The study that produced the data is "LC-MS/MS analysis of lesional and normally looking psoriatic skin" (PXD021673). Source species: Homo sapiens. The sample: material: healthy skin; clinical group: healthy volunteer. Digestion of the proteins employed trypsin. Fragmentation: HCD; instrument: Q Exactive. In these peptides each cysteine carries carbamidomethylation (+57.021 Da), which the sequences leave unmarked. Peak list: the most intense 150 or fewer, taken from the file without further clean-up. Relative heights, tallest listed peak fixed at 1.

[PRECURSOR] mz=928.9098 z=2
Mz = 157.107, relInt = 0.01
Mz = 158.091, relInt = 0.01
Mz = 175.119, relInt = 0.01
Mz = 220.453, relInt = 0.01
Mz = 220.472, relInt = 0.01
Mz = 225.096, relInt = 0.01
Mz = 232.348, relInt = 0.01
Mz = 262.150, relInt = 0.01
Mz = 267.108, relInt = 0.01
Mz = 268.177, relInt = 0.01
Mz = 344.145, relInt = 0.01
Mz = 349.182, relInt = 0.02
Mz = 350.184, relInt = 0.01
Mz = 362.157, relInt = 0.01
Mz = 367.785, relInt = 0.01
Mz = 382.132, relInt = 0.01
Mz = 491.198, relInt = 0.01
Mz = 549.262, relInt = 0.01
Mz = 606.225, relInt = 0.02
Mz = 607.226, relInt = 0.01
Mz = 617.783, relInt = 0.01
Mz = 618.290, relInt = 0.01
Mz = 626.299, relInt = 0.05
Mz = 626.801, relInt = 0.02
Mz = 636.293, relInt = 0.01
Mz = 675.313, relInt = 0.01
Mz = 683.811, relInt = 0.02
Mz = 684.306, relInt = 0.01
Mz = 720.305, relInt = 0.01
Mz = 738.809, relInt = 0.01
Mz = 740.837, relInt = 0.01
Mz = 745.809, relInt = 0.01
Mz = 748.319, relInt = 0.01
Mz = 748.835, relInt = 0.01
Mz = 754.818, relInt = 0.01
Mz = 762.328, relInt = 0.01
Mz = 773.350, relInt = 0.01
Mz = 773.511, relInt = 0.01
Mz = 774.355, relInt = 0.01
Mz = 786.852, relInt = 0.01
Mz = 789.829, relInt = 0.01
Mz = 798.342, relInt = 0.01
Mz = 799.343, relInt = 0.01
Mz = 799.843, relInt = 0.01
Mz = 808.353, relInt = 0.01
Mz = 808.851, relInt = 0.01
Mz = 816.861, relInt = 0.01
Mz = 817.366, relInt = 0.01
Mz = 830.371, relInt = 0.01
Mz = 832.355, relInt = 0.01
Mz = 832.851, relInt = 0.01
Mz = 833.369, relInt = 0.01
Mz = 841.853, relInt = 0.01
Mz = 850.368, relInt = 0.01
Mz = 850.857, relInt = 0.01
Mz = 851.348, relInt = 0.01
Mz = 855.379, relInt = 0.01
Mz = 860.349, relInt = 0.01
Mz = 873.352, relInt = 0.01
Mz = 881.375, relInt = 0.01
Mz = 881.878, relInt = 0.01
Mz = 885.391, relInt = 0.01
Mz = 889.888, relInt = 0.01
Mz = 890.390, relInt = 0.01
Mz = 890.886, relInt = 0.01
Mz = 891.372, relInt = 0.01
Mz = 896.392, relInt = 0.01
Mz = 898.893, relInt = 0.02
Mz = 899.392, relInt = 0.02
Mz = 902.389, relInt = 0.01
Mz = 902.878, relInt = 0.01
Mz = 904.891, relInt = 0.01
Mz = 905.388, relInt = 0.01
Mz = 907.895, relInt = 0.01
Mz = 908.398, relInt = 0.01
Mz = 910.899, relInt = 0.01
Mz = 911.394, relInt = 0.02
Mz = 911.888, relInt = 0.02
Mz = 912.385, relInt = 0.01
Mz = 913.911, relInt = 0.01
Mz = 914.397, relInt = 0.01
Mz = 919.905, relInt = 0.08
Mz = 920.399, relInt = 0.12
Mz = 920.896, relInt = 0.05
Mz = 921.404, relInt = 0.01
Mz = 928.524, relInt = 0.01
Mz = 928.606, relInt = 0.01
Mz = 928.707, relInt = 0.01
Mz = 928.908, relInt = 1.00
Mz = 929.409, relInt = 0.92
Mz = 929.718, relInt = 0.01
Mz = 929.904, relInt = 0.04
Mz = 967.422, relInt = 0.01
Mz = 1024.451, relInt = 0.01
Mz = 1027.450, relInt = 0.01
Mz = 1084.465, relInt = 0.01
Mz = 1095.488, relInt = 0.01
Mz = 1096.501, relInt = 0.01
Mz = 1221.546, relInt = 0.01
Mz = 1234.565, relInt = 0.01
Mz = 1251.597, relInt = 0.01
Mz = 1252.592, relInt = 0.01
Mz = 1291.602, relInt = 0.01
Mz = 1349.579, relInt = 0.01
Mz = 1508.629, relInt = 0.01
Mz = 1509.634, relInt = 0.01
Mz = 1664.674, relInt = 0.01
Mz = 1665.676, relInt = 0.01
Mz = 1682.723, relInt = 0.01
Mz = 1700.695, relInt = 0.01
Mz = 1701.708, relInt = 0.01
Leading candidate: SHHEDRAGHGHSAESSR (prob. 99%)
Theoretical neutral mass: 1855.8058 Da; Share of listed intensity explained: 90%; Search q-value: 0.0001; Protein: Filaggrin (FLG, P20930); Species: Homo sapiens; Neutral mass: 1855.805 Da; Order taken from the database: A13-E14
What each peak is: 157.107 = y1-H2O | 158.091 = y1-NH3 | 175.119 = y1 | 225.096 = b2 | 262.150 = y2 | 267.108 = internal HE | 344.145 = b3-H2O | 349.182 = y3 | 350.184 = y3 M+1 | 362.157 = b3 | 382.132 = internal HED | 491.198 = b4 | 549.262 = y5 | 606.225 = b5 | 607.226 = b5 M+1 | 617.783 = y12-NH3²⁺ | 618.290 = y12-NH3²⁺ M+1 | 626.299 = y12²⁺ | 626.801 = y12²⁺ M+1 | 636.293 = y6 | 683.811 = y13²⁺ | 745.809 = b14-H2O²⁺ | 754.818 = b14²⁺ | 762.328 = b6 | 773.350 = y7 | 774.355 = y7 M+1 | 789.829 = b15-NH3²⁺ | 798.342 = b15²⁺ | 808.353 = y15-NH3²⁺ | 808.851 = y15-NH3²⁺ M+1 | 816.861 = y15²⁺ | 817.366 = y15²⁺ M+1 | 830.371 = y8 | 833.369 = b7 | 841.853 = b16²⁺ | 873.352 = b8-NH3 | 885.391 = y16²⁺ | 919.905 = precursor-H2O²⁺ | 920.399 = precursor-NH3²⁺ | 920.896 = precursor-NH3²⁺ M+1 | 921.404 = precursor-NH3²⁺ M+2 | 928.908 = precursor²⁺ | 929.409 = precursor²⁺ M+1 | 929.904 = precursor²⁺ M+2 | 967.422 = y9 | 1024.451 = y10 | 1027.450 = b9 | 1084.465 = b10 | 1095.488 = y11 | 1234.565 = y12-NH3 | 1251.597 = y12 | 1252.592 = y12 M+1 | 1349.579 = y13-NH3 | 1508.629 = b14 | 1509.634 = b14 M+1 | 1664.674 = b16-H2O | 1665.676 = b16-H2O M+1